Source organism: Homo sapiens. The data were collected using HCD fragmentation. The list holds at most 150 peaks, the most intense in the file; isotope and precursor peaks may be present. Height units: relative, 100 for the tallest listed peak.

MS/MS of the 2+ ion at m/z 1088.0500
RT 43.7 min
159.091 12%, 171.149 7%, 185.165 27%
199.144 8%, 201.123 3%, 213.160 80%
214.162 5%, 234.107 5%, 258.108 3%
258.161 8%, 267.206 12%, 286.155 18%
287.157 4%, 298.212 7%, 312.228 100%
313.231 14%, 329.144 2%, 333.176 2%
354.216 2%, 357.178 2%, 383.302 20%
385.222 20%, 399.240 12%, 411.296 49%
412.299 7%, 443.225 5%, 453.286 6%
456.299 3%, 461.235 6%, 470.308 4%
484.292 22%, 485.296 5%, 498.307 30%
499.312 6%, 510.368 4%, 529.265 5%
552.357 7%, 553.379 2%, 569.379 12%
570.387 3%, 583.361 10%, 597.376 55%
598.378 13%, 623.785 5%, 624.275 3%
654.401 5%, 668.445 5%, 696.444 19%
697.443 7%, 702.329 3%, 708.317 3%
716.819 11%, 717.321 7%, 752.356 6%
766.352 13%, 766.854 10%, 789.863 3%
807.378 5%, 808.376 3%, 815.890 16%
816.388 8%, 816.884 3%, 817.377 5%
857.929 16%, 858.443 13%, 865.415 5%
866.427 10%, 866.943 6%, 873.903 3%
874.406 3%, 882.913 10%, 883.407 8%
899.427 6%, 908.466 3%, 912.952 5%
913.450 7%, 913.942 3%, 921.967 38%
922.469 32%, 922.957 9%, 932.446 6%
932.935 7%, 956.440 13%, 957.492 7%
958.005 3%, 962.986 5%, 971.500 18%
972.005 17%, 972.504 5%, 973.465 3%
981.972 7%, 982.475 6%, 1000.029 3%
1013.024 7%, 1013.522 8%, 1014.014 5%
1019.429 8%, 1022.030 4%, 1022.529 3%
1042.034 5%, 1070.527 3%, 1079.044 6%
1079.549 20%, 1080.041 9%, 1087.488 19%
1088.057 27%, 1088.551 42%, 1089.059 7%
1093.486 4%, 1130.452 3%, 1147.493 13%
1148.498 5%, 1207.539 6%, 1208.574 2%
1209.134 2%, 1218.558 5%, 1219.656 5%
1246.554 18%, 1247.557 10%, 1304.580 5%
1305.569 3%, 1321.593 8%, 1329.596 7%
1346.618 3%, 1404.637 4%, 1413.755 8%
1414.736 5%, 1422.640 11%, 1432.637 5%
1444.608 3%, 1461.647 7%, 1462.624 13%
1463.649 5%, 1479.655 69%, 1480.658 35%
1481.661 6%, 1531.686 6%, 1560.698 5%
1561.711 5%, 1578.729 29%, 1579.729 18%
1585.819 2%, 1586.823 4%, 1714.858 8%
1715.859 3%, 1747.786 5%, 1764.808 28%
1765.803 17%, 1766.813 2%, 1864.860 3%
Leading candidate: IVVVWVGTNNHGHTAEQVTGG - 99%
Mods: none; Molecular formula: C95H147N29O30; Error: -0.7 ppm; Share of listed intensity explained: 74%; Cleavages seen: 17 of 20; Protein's organism: Homo sapiens; Measured neutral mass: 2174.085 Da; Stretches of unproven order: I1-V2, T14-A15
Matched peaks: 234.11 is y3; 333.18 is y4; 461.24 is y5; 899.43 is y9; 956.44 is y10; 1093.49 is y11; 1207.54 is y12; 1321.59 is y13; 1422.64 is y14; 1479.66 is y15; 1578.73 is y16; 789.86 is y16^2+; 1764.81 is y17; 882.91 is y17^2+; 932.45 is y18^2+; 981.97 is y19^2+; 213.16 is b2; 312.23 is b3; 411.30 is b4; 597.38 is b5; 696.44 is b6; 1219.66 is b11; 1413.76 is b13; 1585.82 is b15; 1714.86 is b16; 857.93 is b16^2+; 921.97 is b17^2+; 971.50 is b18^2+; 1022.03 is b19^2+; 443.23 is y5-H2O; 1304.58 is y13-NH3; 1404.64 is y14-H2O; 1461.65 is y15-H2O; 1462.62 is y15-NH3; 1560.70 is y16-H2O; 1561.71 is y16-NH3; 1747.79 is y17-NH3; 873.90 is y17-H2O^2+; 973.47 is y19-NH3^2+; 912.95 is b17-H2O^2+; 913.45 is b17-NH3^2+; 962.99 is b18-NH3^2+; 1013.02 is b19-H2O^2+; 1042.03 is b20-NH3^2+; 185.17 is a2; 383.30 is a4; 569.38 is a5; 668.45 is a6; 1079.04 is parent-H2O^2+; 1079.55 is parent-NH3^2+; 1088.06 is parent^2+; 171.15 is VV-CO internal; 199.14 is VV internal; 201.12 is VT internal; 258.11 is EQ internal; 258.16 is VW-CO internal; 286.16 is VW internal; 298.21 is VVV internal; 329.14 is AEQ internal; 357.18 is EQV internal; 385.22 is VVW internal; 484.29 is VVVW internal; 159.09 is W immonium; 214.16 is b2 isotope; 287.16 is VW internal isotope; 313.23 is b3 isotope; 412.30 is b4 isotope; 485.30 is VVVW internal isotope; 570.39 is a5 isotope; 598.38 is b5 isotope; 697.44 is b6 isotope; 874.41 is y17-H2O^2+ isotope; 883.41 is y17^2+ isotope; 922.47 is b17^2+ isotope; 972.01 is b18^2+ isotope; 972.50 is b18^2+ 2nd isotope; 982.48 is y19^2+ isotope; 1013.52 is b19-H2O^2+ isotope; 1022.53 is b19^2+ isotope; 1088.55 is parent^2+ isotope; 1089.06 is parent^2+ 2nd isotope; 1480.66 is y15 isotope; 1481.66 is y15 2nd isotope; 1579.73 is y16 isotope; 1586.82 is b15 isotope; 1715.86 is b16 isotope; 1765.80 is y17 isotope; 1766.81 is y17 2nd isotope